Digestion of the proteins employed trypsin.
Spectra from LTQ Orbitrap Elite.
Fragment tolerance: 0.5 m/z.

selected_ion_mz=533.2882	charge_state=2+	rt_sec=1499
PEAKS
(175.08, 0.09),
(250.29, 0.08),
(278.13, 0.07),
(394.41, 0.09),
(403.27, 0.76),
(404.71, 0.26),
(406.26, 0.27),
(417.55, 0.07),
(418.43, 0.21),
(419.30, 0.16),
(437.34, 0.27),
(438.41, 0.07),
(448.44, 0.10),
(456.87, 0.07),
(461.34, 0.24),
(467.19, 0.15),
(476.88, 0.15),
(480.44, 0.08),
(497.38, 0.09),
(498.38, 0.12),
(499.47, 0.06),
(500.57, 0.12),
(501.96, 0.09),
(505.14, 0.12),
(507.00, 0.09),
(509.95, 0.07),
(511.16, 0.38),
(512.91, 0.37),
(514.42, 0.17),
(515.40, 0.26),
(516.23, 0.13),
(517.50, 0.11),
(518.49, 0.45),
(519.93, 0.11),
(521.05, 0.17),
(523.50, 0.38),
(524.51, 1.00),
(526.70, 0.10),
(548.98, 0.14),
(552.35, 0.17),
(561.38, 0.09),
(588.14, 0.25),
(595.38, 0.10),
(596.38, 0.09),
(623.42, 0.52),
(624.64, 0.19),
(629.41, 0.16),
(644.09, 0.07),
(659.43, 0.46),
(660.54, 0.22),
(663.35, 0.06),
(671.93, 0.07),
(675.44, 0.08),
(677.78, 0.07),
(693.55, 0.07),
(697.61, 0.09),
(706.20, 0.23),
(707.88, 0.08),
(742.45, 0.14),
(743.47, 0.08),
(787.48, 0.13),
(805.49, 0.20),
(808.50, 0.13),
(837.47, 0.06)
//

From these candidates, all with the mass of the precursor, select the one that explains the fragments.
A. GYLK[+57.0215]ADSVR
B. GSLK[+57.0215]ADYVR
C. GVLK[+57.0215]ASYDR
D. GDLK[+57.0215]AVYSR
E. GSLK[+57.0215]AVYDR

B
In terms of matched b and y ions, the counts are 2 for A, 10 for B, 3 for C, 4 for D and 8 for E.

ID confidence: 0.90
Marked peaks:
m/z 175.08: y1
m/z 437.34: y3
m/z 552.35: y4
m/z 623.42: y5
m/z 808.50: y6
m/z 461.34: y7^2
m/z 514.42: b5
m/z 629.41: b6
m/z 497.38: b5-NH3
m/z 524.51: precursor-H2O^2
m/z 438.41: y3 iso1